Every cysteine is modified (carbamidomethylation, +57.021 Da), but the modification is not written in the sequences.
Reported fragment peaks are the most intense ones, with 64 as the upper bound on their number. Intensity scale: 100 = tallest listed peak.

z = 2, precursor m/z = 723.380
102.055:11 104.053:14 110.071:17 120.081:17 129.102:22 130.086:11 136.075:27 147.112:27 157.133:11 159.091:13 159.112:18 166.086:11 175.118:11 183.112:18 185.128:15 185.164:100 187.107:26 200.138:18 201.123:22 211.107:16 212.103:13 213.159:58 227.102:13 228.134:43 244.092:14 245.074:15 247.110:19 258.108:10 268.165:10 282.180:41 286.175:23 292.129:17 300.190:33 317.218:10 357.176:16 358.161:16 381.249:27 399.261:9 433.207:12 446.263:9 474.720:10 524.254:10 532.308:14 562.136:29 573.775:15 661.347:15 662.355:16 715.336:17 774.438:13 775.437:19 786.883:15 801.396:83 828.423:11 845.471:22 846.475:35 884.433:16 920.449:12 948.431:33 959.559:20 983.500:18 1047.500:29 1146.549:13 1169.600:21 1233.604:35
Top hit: IVSVVM(ox)PEEDLAK
Reliability: high, 99%
PTMs: oxidation on M6; Formula: C63H108N14O22S; Calculated monoisotopic mass: 1444.7483 Da; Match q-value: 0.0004
Fragment ions: y1 +K (147.112); y4 +DLA (446.263); y7 +PEE (801.396); y8 +M(ox) (948.431); y8 2+ (474.720); y9 +V (1047.500); y9 2+ (524.254); y11 +SV (1233.604); b2 +IV (213.159); b3 +S (300.190); b4 +V (399.261); y1-H2O (129.102); y1-NH3 (130.086); y2-H2O (200.138); y2-NH3 (201.123); y8-CH4SO (884.433); y9-CH4SO (983.500); y11-CH4SO (1169.600); b3-H2O (282.180); b4-H2O (381.249); a2 (185.164); LA-CO internal (157.133); VS-CO internal (159.112); LA internal (185.128); VS internal (187.107); PE internal (227.102); ED internal (245.074); VM(ox) internal (247.110); VSV-H2O internal (268.165); VSV internal (286.175); EDL internal (358.161); SVVM(ox) internal (433.207); imm(E) (102.055); imm(M) (104.053)
Further peaks fit a co-eluting peptide: LNEQLAIESQGLK, charge 2, m/z 721.90; its peaks: b2 (228.134); y3 (317.218); b3 (357.176); y5 (532.308); y6 (661.347); y7 (774.438); y8 (845.471)

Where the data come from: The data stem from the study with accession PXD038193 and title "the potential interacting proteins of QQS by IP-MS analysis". Sample species: Arabidopsis thaliana. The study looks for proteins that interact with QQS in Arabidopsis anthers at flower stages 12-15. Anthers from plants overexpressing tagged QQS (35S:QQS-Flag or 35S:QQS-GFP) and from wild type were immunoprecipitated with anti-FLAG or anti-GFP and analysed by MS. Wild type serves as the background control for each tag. Sample details: material: anthers; time: flower stage 12-15; genotype: QQS overexpression (35S:QQS-Flag); extract: anti-FLAG immunoprecipitation. The digesting enzyme was trypsin. Fragmentation was carried out by HCD, with LTQ as the instrument.